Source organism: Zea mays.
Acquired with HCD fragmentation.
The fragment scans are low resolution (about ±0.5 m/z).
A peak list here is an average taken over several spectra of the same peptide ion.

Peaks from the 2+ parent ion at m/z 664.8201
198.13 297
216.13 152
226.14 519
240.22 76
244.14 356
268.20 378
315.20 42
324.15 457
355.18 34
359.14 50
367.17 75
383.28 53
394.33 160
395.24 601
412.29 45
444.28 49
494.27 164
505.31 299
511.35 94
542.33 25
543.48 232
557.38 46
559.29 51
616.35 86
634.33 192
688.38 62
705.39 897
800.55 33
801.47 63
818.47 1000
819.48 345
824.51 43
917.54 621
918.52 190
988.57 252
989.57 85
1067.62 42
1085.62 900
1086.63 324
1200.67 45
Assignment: QDPAVIAENEDK
Certainty: almost certain
Runners-up: nothing close
Bonds covered: 8 of 11
Matched peaks:
198.13 297 = ?
216.13 152 = a2
226.14 519 = b2-H2O
240.22 76 = ?
244.14 356 = b2
268.20 378 = ?
315.20 42 = ?
324.15 457 = b3-NH3
355.18 34 = ?
359.14 50 = ?
367.17 75 = ?
383.28 53 = ?
394.33 160 = b4-H2O
395.24 601 = b4-NH3
412.29 45 = b4
444.28 49 = ?
494.27 164 = b5-NH3
505.31 299 = y4
511.35 94 = b5
542.33 25 = ?
543.48 232 = y10 2+
557.38 46 = ?
559.29 51 = ?
616.35 86 = y5-H2O
634.33 192 = y5
688.38 62 = y6-NH3
705.39 897 = y6
800.55 33 = y7-H2O
801.47 63 = y7-NH3
818.47 1000 = y7
819.48 345 = y7 iso1
824.51 43 = b8
917.54 621 = y8
918.52 190 = y8 iso1
988.57 252 = y9
989.57 85 = y9 iso1
1067.62 42 = ?
1085.62 900 = y10
1086.63 324 = y10 iso1
1200.67 45 = y11